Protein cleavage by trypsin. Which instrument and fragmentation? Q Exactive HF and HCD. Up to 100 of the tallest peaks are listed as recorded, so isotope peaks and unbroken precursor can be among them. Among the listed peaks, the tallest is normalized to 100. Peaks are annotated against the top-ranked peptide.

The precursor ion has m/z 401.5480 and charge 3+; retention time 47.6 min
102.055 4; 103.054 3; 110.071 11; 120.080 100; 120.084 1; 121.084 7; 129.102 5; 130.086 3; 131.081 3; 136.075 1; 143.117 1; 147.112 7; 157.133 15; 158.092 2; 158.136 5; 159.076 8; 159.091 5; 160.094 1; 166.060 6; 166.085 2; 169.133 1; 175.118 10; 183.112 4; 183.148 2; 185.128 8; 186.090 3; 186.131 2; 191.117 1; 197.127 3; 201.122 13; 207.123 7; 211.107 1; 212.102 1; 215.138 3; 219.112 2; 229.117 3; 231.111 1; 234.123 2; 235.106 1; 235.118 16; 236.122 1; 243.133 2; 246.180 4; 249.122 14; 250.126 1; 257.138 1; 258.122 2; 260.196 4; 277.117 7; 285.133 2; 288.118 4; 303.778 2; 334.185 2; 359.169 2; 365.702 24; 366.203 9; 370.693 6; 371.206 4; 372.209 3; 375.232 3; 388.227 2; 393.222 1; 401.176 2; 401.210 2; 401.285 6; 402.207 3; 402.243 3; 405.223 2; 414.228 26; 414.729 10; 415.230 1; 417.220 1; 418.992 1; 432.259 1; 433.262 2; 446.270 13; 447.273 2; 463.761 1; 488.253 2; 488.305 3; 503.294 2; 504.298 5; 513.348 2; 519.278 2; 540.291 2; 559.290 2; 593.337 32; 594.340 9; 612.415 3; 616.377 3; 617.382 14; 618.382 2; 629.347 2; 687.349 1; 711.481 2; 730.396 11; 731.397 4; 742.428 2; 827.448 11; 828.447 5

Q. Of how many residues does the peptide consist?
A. 10 amino acid residues.

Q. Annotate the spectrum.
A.
ion	m/z
immonium E	102.055
immonium H	110.071
immonium F	120.080
immonium F M+1	121.084
int. AS-CO	131.081
y1-NH3	158.092
int. AS	159.076
int. VP-CO	169.133
y1	175.118
int. SL-H2O	183.112
int. FA-CO	191.117
int. VP	197.127
int. SL	201.122
int. PH-CO	207.123
int. EV-H2O	211.107
int. FA	219.112
int. EV	229.117
int. PH	235.118
int. PH M+1	236.122
a2	249.122
a2 M+1	250.126
int. HF-CO	257.138
b2	277.117
int. HF	285.133
int. VPH	334.185
y6²⁺	365.702
y6²⁺ M+1	366.203
y3	375.232
y7-H2O²⁺	405.223
y7²⁺	414.228
y7²⁺ M+1	414.729
y7²⁺ M+2	415.230
y4	446.270
y4 M+1	447.273
y8²⁺	463.761
y9-H2O²⁺	519.278
y5	593.337
y5 M+1	594.340
y6	730.396
y6 M+1	731.397
y7	827.448
y7 M+1	828.447

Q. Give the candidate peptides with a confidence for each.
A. FEVPHFASLR, probability 0.99

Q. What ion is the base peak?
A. m/z 120.080 is immonium F: the immonium ion of phenylalanine.

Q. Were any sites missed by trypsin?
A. No missed cleavages.

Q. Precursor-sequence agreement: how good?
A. Calculated m/z: 401.5487; error: -1.8 ppm.

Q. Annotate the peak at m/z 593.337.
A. It is y5 at m/z 593.337: the last 5 residues (FASLR), charge 1+.